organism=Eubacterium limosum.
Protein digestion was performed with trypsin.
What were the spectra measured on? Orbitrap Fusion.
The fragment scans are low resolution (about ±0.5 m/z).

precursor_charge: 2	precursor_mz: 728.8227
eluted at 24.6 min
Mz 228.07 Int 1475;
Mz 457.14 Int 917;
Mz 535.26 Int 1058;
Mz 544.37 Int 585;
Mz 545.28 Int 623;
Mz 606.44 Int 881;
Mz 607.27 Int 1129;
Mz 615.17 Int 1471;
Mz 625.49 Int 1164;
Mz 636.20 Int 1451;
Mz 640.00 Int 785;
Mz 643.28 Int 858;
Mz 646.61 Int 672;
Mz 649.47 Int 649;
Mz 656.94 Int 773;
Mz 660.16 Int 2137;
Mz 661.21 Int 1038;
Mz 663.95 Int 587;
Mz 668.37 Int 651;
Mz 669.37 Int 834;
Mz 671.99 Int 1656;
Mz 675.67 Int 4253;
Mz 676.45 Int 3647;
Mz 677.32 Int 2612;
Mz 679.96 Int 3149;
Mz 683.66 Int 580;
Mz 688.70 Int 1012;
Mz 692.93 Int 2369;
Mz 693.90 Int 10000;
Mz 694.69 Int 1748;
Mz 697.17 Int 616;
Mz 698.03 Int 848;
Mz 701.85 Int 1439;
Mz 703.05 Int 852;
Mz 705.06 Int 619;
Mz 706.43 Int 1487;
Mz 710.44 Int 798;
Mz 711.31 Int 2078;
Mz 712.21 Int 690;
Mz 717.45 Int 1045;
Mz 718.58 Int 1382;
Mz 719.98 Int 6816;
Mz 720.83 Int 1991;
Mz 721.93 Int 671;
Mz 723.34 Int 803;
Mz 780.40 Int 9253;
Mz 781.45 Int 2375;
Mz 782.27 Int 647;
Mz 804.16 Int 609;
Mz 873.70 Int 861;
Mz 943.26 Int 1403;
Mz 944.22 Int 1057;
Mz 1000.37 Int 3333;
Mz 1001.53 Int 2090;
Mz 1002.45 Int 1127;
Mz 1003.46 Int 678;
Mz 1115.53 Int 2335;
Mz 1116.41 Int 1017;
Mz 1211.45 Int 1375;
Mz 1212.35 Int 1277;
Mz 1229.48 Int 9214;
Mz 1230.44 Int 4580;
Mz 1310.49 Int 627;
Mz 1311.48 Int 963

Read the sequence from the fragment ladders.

The 2+ precursor at m/z 728.8227 corresponds to a neutral mass of 1455.631 Da.

y ions in order from the C-terminus, measured from water plus a proton (19.018):
y? 535.26: +516.24 = an unresolved gap
y? 636.20: +100.94 = T
y? 723.34: +87.14 = S
y? 780.40: +57.06 = G
y? 943.26: +162.86 = Y
y? 1000.37: +57.11 = G
y? 1115.53: +115.16 = D
y? 1229.48: +113.95 = N
Taking the last y ion from MH+ leaves 227.16 = maybe A + R, or K/Q + V, or L/I + N; order not shown

b ions, from the N-terminus, starting at a proton (1.007):
b2 228.07: +227.06 = maybe A + R, or K/Q + V, or L/I + N; order not shown
b4 457.14: +229.07 = maybe D + N, or K/Q + T; order not shown
b? 1310.49: +853.35 = an unresolved gap
From the last b ion to the whole peptide (MH+, less water): 128.14 = K/Q

Between the cleavages of b 1310.49 and y 535.26, by the precursor mass: 388.10 = an unresolved gap

Sequence with mass gaps: (227.06 Da)NDGYGST(388.10 Da)(K/Q).

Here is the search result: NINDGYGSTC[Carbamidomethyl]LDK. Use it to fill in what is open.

227.06 = NI (calculated 227.127)
388.10 = C[Carbamidomethyl]LD (calculated 388.142)
Total: 1455.630 Da calculated, 1455.631 Da from the precursor.

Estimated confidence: 0.99
Fragment ions: 780.40 y7, 1229.48 y11, 719.98 precursor-H2O++, 1230.44 y11 13C, 1000.37 y9, 781.45 y7 13C, 1115.53 y10, 660.16 b6-NH3, 1001.53 y9 13C, 671.99 y12++, 228.07 b2, 615.17 y11++, 636.20 y5, 943.26 y8, 1211.45 y11-H2O, 1212.35 y11-H2O 13C, 535.26 y4, 944.22 y8 13C, 661.21 b6-NH3 13C, 1116.41 y10 13C, 457.14 b4, 723.34 y6, 1310.49 b12, 804.16 b8-NH3